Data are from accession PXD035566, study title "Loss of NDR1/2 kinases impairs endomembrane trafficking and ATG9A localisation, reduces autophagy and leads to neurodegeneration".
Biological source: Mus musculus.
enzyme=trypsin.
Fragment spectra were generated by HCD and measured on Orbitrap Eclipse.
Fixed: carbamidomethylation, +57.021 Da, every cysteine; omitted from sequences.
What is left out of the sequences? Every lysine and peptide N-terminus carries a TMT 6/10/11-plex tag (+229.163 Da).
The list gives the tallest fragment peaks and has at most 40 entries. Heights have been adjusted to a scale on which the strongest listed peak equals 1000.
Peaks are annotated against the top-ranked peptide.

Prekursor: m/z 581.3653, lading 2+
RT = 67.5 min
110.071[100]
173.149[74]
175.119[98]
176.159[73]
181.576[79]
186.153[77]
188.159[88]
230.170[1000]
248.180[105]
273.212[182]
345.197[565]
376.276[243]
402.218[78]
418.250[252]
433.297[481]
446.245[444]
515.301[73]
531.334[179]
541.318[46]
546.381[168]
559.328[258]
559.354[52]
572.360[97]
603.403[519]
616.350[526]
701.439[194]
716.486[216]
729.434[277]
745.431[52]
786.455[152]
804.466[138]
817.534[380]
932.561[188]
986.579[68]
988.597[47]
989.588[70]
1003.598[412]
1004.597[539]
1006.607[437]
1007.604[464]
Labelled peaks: y1 376.276, y2 433.297, y3 546.381, y4 603.403, y5 716.486, y6 817.534, b1 345.197, b2 446.245, b3 559.328, b4 616.350, b5 729.434, b6 786.455, b3-H2O 541.318, a2 418.250, a3 531.334, a5 701.439, prec-H2O++ 572.360, whole tag 230.170
ID: DTLGLGK (60%) / DTLGIGK (35%)
Observed mass: 1160.716 Da